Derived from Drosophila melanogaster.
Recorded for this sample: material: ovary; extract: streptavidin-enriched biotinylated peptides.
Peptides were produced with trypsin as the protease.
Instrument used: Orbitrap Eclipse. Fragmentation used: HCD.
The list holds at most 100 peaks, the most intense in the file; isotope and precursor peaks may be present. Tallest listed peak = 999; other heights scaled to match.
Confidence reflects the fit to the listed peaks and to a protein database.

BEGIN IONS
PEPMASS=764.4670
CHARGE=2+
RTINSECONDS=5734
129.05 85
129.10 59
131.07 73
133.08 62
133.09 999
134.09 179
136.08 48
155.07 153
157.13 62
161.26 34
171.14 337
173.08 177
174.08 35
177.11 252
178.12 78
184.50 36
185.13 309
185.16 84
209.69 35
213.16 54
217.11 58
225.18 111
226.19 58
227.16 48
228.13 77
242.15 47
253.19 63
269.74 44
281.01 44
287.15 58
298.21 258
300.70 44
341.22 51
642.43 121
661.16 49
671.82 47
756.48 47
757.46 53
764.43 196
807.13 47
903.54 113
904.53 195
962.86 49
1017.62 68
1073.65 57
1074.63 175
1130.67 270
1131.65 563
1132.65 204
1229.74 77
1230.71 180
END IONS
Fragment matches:
157.13,a_2
185.13,b_2
228.13,internal-GGI
242.15,internal-AAV
298.21,b_3
341.22,internal-ALVG
642.43,y_6
757.46,y_7
904.53,y_8
1017.62,y_9
1074.63,y_10
1131.65,y_11
1132.65,y_11 M+1
1230.71,y_12
Suggested sequence: LALVGGIFN[+0.9840]LAAVLR
Posterior probability: 0.98
Alternative assignments: none
Modified residues: deamidation on N9
Elemental formula: C72H122N18O18
Share of listed intensity explained: 36%
Bond coverage: 8 of 14
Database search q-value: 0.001
Residues whose order the peaks leave open: L1-A2, L10-R15